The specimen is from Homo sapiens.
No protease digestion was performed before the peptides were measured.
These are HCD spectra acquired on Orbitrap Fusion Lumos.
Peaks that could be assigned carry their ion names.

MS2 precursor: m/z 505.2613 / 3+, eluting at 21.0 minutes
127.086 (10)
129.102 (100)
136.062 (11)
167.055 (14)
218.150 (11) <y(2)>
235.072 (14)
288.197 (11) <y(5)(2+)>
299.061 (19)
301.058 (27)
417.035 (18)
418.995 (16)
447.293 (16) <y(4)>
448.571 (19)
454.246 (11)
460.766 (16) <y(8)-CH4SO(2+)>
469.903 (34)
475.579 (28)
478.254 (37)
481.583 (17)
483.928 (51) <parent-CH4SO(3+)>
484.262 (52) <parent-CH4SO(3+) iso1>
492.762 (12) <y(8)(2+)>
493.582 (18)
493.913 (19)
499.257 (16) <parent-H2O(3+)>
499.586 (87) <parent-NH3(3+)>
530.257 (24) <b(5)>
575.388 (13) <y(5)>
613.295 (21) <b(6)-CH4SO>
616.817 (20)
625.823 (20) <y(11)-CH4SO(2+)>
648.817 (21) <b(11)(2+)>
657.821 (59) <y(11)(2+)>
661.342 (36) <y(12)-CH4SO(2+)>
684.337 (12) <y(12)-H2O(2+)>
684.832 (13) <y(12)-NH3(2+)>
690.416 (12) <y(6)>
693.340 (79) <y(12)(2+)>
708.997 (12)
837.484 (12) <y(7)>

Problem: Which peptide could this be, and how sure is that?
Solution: {"KASQDM(+15.99)FDKKTKA": 0.99}

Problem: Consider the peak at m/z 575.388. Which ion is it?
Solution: The peak at m/z 575.388 is y(5): the last 5 residues (KKTKA), charge 1+.

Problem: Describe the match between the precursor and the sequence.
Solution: Against the calculated m/z of 505.2608, the error is +1.0 ppm.

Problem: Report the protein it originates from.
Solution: Hydroxymethylglutaryl-CoA synthase, mitochondrial (HMGCS2, P54868), residues 358 to 370.

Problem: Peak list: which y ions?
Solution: y2, y4, y5, y6, y7, y8, y11 and y12.